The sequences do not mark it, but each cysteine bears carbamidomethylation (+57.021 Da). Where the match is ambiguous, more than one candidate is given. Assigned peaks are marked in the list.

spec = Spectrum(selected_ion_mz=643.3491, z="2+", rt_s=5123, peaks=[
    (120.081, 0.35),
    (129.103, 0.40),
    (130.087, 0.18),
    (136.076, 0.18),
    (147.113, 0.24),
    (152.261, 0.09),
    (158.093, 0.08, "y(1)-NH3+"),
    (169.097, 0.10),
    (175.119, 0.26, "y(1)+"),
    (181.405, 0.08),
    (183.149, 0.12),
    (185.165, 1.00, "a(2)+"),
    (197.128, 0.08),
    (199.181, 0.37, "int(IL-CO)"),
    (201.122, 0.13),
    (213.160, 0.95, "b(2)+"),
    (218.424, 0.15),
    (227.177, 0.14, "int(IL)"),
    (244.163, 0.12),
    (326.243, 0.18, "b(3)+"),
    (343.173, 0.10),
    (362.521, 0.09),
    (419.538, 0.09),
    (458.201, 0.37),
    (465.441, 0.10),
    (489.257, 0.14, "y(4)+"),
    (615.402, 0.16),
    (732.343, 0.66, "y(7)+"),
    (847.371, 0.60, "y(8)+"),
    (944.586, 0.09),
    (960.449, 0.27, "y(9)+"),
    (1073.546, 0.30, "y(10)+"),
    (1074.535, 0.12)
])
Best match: VILIDGGEGAWR (secure)
Modifications: none; Chemical formula: C58H92N16O17; Mass error: +0.8 ppm; Share of listed intensity explained: 60%; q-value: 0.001; Protein match: Enoyl reductase (ER) domain-containing protein (KXV57_009484, A0A229WBZ0); Measured neutral mass: 1284.684 Da; Order taken from the database: V1-I2, G6-E8, G9-W11

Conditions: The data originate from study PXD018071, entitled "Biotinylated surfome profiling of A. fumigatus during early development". The sample originates from Aspergillus fumigatus CEA10. Sample conditions: strain: CEA10; extract: SDS buffer extract. Digestion of the proteins employed trypsin. The mass spectrometer was Q Exactive HF.